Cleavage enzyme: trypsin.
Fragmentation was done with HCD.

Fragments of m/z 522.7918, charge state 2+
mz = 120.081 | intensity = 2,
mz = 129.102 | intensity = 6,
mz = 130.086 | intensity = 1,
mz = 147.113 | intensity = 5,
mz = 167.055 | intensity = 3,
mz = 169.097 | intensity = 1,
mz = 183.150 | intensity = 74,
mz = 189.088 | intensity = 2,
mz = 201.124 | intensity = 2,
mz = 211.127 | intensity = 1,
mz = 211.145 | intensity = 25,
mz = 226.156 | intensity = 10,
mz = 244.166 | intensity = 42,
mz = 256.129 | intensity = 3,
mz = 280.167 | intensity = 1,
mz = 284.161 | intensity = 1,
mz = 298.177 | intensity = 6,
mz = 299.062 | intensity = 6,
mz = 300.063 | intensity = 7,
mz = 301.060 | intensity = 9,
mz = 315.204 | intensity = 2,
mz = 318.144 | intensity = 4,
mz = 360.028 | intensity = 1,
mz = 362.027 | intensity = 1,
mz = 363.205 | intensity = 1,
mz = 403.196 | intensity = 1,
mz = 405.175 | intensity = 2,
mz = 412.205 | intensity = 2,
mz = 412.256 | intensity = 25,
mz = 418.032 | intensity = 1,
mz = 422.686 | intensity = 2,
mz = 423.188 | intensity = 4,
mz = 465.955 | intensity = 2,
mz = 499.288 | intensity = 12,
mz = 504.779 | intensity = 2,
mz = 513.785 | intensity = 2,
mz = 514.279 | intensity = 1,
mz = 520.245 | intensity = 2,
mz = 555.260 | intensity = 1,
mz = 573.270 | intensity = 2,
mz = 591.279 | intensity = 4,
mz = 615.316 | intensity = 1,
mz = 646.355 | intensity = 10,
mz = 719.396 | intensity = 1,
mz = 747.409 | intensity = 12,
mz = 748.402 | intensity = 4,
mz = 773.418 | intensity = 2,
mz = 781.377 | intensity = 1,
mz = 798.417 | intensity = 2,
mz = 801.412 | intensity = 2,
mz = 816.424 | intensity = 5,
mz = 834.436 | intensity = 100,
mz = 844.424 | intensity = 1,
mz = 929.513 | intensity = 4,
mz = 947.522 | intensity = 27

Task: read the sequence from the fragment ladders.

Given a precursor m/z of 522.7918 and a charge of 2+, the neutral mass equals 1043.569 Da.

The y ladder begins at 19.018 (water plus a proton) and is read from the C-terminus:
y1 147.113: +128.095 = K
y2 244.166: +97.053 = P
y3 315.204: +71.038 = A
y4 412.256: +97.052 = P
y5 499.288: +87.032 = S
y6 646.355: +147.067 = F
y7 747.409: +101.054 = T
y8 834.436: +87.027 = S
y9 947.522: +113.086 = L/I
Subtracting the last y ion from MH+: 97.05 = P

In the b series, reading runs from the N-terminus and begins at a proton (1.007):
b2 211.145: +210.138 = possibly L/I + P (order not shown)
b3 298.177: +87.032 = S
b ion 801.412: +503.235 = residues left unassigned
Spacing between the final b ion and MH+ minus water: 225.15 = possibly K + P (order not shown)

matched_peptide = PLSTFSPAPK; calculated_mass = 1043.565 Da. These steps cannot tell L from I.

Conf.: 0.99
Marked peaks:
imm. F: 120.08
y1-H2O: 129.10
y1-NH3: 130.09
y1: 147.11
int PA: 169.10
a2: 183.15
int ST: 189.09
int LS: 201.12
b2: 211.15
y2-H2O: 226.16
y2: 244.17
int SPA: 256.13
b3-H2O: 280.17
b3: 298.18
y3: 315.20
int FSPA: 403.20
y4: 412.26
int STFS: 423.19
y5: 499.29
p-H2O^2: 513.79
p-NH3^2: 514.28
b6-H2O: 615.32
y6: 646.36
y7: 747.41
a8: 773.42
b8: 801.41
y8-H2O: 816.42
y8: 834.44
y9-H2O: 929.51
y9: 947.52